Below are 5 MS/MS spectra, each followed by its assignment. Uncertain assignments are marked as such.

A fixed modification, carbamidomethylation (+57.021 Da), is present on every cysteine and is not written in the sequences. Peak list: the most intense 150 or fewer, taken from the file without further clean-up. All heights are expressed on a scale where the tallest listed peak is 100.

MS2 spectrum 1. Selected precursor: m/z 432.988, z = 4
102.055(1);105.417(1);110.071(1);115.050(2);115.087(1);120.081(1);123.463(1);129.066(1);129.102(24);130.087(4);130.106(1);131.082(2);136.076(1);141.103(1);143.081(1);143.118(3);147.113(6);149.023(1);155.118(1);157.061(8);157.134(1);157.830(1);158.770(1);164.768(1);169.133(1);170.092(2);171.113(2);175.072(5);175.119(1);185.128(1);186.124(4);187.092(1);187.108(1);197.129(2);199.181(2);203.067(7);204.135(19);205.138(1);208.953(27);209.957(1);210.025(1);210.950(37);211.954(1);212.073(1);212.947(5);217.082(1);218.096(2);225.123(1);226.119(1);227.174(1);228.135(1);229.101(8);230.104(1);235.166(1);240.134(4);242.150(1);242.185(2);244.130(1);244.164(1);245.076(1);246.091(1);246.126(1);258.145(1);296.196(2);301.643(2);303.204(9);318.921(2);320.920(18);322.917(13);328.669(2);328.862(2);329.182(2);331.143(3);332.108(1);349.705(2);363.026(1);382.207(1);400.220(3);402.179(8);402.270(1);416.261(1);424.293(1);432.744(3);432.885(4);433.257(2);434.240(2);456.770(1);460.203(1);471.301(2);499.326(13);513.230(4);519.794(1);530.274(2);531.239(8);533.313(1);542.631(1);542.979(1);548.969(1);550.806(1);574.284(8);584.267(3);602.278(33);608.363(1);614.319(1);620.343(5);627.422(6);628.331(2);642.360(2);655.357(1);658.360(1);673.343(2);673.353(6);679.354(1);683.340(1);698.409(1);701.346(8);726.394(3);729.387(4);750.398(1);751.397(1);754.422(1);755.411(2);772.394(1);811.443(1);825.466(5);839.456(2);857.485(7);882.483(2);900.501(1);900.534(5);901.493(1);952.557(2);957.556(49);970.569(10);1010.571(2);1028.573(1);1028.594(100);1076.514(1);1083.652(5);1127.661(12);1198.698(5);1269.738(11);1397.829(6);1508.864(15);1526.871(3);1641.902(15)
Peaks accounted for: 129.102 y1-H2O, 130.087 y1-NH3, 130.106 y1-H2O isotope, 147.113 y1, 244.164 y2, 460.203 b5, 513.230 b6-H2O, 531.239 b6, 574.284 a7, 584.267 b7-H2O, 602.278 b7, 1127.661 y10, 1198.698 y11, 1269.738 y12, 1641.902 y16
Peptide candidates:
#1 STSPSAAGGQQKTRKPK | 70%
#2 none of these | 30%

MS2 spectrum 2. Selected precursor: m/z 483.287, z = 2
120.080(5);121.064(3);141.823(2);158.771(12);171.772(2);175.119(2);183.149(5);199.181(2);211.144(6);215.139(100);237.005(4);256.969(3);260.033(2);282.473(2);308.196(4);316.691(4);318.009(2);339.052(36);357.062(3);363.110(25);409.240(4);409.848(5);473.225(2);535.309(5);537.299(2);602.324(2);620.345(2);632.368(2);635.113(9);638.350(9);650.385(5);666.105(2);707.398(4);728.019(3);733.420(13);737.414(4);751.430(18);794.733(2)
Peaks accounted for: none made
Peptide candidates: unassigned

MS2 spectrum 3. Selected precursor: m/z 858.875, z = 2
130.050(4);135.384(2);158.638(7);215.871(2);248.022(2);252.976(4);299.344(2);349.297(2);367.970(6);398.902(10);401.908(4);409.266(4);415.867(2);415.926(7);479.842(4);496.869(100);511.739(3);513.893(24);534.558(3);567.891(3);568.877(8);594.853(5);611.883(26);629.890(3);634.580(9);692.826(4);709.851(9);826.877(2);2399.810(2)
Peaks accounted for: none made
Peptide candidates: unassigned

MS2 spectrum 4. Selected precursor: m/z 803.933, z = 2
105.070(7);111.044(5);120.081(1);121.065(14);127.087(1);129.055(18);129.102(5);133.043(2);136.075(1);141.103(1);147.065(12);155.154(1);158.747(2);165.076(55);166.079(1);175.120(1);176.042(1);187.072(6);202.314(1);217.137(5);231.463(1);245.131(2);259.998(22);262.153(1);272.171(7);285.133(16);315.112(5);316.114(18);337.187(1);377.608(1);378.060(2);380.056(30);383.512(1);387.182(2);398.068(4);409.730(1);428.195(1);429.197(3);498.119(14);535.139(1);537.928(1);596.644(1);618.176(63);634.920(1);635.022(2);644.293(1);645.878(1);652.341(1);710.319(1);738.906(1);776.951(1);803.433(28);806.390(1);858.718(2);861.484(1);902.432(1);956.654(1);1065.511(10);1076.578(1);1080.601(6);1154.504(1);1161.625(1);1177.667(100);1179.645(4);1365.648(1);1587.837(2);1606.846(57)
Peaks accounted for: none made
Peptide candidates: not identified

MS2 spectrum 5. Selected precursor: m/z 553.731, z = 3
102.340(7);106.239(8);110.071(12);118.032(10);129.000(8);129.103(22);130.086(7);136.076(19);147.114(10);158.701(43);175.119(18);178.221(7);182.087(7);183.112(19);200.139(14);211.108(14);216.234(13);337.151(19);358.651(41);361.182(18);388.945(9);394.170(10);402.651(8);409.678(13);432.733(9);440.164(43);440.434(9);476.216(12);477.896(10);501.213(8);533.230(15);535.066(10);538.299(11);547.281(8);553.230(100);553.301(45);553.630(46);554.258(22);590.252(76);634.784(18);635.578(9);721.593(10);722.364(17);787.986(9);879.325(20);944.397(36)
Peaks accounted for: none made
Peptide candidates: not identified

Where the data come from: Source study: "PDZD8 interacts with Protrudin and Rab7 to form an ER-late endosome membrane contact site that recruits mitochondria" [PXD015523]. Source species: Homo sapiens. The digest was prepared with trypsin. Spectra from Q Exactive Plus. Fragment peaks have been charge-reduced to 1+ wherever their charge could be determined.